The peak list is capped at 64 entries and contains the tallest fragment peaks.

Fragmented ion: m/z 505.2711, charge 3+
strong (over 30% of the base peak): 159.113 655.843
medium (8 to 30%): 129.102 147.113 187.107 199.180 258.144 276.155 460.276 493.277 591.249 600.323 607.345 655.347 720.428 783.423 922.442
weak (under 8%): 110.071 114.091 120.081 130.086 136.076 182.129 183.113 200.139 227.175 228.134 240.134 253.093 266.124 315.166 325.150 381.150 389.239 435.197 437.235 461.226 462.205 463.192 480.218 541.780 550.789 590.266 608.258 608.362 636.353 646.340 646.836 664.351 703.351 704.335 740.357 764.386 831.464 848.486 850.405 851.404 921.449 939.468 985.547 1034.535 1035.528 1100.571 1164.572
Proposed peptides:
1) SVQVDHQLFALEK, probability 0.99
Theoretical neutral mass: 1512.7936 Da | Precursor error: -1.4 ppm | Share of listed intensity explained: 72% | Protein: KICSTOR complex protein ITFG2 (ITFG2, Q969R8) | Residues: 300-312 | Order taken from the database: S1-V2
Marked peaks: 110.071 -> imm H, 120.081 -> imm F, 129.102 -> y1-H2O, 130.086 -> y1-NH3, 147.113 -> y1, 159.113 -> a2, 187.107 -> b2, 200.139 -> int. VQ-CO, 228.134 -> int. VQ, 253.093 -> int. DH, 258.144 -> y2-H2O, 266.124 -> int. HQ, 276.155 -> y2, 315.166 -> b3, 325.150 -> b6-NH3^2, 381.150 -> int. DHQ, 389.239 -> y3, 460.276 -> y4, 480.218 -> int. QVDH, 493.277 -> y8^2, 541.780 -> y9-H2O^2, 550.789 -> y9^2, 600.323 -> y10^2, 607.345 -> y5, 655.347 -> y11-H2O^2, 655.843 -> y11-NH3^2, 664.351 -> y11^2, 720.428 -> y6, 831.464 -> y7-NH3, 848.486 -> y7, 985.547 -> y8, 1100.571 -> y9

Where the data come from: The sample is from Homo sapiens. The experiment used HCD for fragmentation.